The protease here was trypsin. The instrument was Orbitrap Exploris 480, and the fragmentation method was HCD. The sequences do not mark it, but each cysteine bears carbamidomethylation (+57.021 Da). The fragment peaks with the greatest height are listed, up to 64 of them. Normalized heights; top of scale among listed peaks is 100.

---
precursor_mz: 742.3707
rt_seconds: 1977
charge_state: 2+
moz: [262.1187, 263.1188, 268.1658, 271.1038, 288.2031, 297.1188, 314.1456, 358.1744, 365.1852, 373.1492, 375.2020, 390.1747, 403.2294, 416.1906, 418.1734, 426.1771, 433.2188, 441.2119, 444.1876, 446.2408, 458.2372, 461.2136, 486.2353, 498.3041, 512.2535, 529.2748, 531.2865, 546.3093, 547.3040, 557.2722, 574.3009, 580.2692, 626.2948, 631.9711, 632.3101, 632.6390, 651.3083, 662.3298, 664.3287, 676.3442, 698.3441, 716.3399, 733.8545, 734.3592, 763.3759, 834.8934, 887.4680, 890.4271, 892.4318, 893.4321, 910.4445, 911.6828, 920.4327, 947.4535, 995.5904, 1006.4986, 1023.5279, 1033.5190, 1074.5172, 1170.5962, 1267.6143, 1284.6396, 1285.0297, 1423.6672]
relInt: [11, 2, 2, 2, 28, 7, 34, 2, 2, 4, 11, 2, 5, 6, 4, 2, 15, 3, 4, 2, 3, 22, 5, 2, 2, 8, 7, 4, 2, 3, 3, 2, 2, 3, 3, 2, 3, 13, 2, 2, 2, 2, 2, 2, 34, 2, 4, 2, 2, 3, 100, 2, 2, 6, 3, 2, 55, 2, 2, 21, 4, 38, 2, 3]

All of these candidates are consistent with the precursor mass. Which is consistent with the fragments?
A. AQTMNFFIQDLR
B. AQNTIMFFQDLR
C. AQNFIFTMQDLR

Select C (AQNFIFTMQDLR).

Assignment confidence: firm
Peak identities: [(288.20, "y2"), (403.23, "y3"), (531.29, "y4"), (662.33, "y5"), (763.38, "y6"), (910.44, "y7"), (1023.53, "y8"), (1170.60, "y9"), (1284.64, "y10"), (314.15, "b3"), (461.21, "b4"), (574.30, "b5"), (892.43, "y7-H2O"), (1006.50, "y8-NH3"), (1267.61, "y10-NH3"), (698.34, "y11-NH3++"), (297.12, "b3-NH3"), (444.19, "b4-NH3"), (557.27, "b5-NH3"), (433.22, "a4"), (733.85, "precursor-NH3++"), (262.12, "NF internal"), (375.20, "NFI internal"), (390.17, "QNF internal"), (734.36, "precursor-NH3++ M+1")]